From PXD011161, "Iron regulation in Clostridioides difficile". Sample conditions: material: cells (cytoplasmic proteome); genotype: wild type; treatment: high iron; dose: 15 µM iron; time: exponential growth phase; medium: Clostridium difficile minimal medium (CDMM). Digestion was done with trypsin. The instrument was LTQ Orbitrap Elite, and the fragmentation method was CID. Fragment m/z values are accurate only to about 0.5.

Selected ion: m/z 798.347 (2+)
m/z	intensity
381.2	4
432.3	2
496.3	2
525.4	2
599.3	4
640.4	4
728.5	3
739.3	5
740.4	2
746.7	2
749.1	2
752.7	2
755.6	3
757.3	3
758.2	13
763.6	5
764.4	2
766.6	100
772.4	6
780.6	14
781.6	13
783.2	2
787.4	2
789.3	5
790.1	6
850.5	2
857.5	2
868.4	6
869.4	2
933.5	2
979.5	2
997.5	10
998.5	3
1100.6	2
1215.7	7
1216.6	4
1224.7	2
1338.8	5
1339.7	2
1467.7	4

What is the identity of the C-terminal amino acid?
Residue: lysine (K).

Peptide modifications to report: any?
Yes. Modification list: oxidation on M11.

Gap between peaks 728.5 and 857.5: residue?
Between the peaks lies a gap of 129.0, matching glutamate (E), for which the residue mass is 129.0.

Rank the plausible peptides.
KENNIEENEDM[Oxidation]SK
Certainty: 99%
Alternatives: n/a

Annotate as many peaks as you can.
381.2 is y(3), 496.3 is y(4), 599.3 is b(5), 728.5 is b(6), 739.3 is y(6), 740.4 is y(6) M+1, 850.5 is y(7)-H2O, 857.5 is b(7), 868.4 is y(7), 869.4 is y(7) M+1, 979.5 is y(8)-H2O, 997.5 is y(8), 998.5 is y(8) M+1, 1100.6 is b(9), 1215.7 is b(10), 1216.6 is b(10) M+1, 1338.8 is y(11), 1339.7 is y(11) M+1, 1467.7 is y(12)

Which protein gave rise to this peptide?
Tetratricopeptide repeat protein (KRQ00_001485, A0A9P3YNG9), residues 296 to 308 (other genes whose proteins hold it: 4).

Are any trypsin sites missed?
1, on the C-terminal side of K1.

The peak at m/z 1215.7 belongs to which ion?
Peak at m/z 1215.7, assigned b(10): the first 10 residues (KENNIEENED), charge 1+.

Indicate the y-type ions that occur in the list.
y3, y4, y6, y7, y8, y11 and y12.